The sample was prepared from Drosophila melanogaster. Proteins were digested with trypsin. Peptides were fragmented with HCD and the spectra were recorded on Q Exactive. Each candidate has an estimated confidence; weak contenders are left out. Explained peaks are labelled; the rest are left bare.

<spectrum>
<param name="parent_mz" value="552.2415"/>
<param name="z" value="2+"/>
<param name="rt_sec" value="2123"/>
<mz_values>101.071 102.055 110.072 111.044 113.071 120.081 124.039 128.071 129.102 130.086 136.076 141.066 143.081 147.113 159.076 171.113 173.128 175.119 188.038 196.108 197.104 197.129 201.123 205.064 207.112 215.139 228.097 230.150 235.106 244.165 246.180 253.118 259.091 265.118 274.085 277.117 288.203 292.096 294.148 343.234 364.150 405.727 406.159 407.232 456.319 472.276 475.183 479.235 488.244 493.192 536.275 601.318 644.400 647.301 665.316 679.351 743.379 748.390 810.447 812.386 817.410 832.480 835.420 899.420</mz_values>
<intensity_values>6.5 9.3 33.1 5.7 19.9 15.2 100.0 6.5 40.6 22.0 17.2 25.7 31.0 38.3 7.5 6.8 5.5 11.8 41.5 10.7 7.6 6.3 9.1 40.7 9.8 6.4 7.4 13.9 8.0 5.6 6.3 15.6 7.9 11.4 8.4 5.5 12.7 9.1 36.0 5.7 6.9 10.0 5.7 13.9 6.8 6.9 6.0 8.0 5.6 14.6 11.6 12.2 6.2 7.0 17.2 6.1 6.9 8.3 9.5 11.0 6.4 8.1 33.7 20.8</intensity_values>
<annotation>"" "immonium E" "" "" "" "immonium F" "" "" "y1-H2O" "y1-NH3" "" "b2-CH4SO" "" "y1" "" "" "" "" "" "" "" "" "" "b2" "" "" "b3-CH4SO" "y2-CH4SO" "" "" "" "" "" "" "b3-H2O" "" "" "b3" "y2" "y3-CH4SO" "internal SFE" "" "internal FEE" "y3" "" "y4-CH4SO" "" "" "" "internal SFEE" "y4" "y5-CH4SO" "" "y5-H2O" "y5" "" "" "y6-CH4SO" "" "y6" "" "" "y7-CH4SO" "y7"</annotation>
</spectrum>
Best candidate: GM[+15.9949]SFEEIM[+15.9949]K
Confidence: 0.99
Modifications: oxidation on M2 and oxidation on M8; Molecular formula: C46H74N10O17S2; Calculated mass: 1102.4675 Da; Explained intensity: 47%; Bonds covered: 7 of 8; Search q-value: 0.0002; Protein's organism: Drosophila melanogaster; Measured neutral mass: 1102.468 Da; Residues whose order the peaks leave open: G1-M2